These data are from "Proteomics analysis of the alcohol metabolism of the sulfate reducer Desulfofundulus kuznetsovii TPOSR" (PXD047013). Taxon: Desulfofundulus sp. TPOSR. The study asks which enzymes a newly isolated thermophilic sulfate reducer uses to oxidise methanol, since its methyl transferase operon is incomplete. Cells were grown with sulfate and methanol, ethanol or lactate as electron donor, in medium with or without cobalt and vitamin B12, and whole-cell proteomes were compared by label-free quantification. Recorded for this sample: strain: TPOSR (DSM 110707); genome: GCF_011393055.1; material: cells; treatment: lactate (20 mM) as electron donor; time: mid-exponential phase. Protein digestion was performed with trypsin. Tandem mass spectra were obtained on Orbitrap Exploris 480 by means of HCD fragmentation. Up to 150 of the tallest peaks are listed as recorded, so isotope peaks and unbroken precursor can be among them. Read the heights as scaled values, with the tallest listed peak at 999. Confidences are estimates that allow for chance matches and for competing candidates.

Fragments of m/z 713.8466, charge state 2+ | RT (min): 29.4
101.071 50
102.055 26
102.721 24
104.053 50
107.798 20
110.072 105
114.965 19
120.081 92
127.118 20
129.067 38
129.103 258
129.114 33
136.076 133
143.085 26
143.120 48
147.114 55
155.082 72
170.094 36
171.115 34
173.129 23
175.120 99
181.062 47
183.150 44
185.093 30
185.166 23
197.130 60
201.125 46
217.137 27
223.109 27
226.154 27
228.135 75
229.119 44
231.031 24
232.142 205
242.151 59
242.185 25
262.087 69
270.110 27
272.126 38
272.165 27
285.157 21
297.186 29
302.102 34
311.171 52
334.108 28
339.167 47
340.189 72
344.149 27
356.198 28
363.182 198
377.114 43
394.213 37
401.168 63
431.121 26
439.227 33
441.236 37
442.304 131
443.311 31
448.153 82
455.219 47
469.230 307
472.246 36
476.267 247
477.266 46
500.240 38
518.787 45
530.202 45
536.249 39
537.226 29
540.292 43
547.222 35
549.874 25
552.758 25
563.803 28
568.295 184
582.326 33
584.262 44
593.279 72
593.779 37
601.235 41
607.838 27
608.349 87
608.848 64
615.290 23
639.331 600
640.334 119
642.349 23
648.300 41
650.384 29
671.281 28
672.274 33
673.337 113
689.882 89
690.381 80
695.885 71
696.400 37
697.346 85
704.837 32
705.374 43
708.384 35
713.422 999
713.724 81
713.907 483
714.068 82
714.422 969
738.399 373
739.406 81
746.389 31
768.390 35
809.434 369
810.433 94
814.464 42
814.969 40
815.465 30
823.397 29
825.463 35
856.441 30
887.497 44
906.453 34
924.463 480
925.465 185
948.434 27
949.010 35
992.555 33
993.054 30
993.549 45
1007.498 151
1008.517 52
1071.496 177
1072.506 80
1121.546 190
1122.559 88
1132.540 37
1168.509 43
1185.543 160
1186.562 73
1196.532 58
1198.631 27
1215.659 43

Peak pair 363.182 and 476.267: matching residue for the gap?
gap=113.085; residue=leucine or isoleucine (L/I); residue mass=113.084

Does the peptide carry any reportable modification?
Yes, list oxidation on M5.

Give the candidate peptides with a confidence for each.
AGINM[+15.9949]DAVYLMGR 99%

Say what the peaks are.
175.120 is y1, 232.142 is y2, 363.182 is y3, 476.267 is y4, 639.331 is y5, 738.399 is y6, 809.434 is y7, 924.463 is y8, 1071.496 is y9, 536.249 is y9 2+, 1185.543 is y10, 593.279 is y10 2+, 129.067 is b2, 242.151 is b3, 356.198 is b4, 906.453 is y8-H2O, 1007.498 is y9-CH4SO, 1121.546 is y10-CH4SO, 1168.509 is y10-NH3, 339.167 is b4-NH3, 601.235 is b6-NH3, 671.281 is b7-H2O, 672.274 is b7-NH3, 101.071 is a2, 704.837 is precursor-H2O 2+, 143.120 is GI-CO internal, 171.115 is GI internal, 228.135 is IN internal, 262.087 is NM[+15.9949] internal, 285.157 is GIN internal, 334.108 is M[+15.9949]DA internal, 377.114 is NM[+15.9949]D internal, 448.153 is NM[+15.9949]DA internal, 104.053 is M immonium, 129.114 is R immonium, 136.076 is Y immonium, 477.266 is y4 M+1, 593.779 is y10 2+ M+1, 640.334 is y5 M+1, 739.406 is y6 M+1, 810.433 is y7 M+1, 925.465 is y8 M+1, 1072.506 is y9 M+1

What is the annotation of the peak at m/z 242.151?
The ion at m/z 242.151 is b3, corresponding to the first 3 residues (AGI), charge 1+.

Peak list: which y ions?
y1, y2, y3, y4, y5, y6, y7, y8, y9 and y10.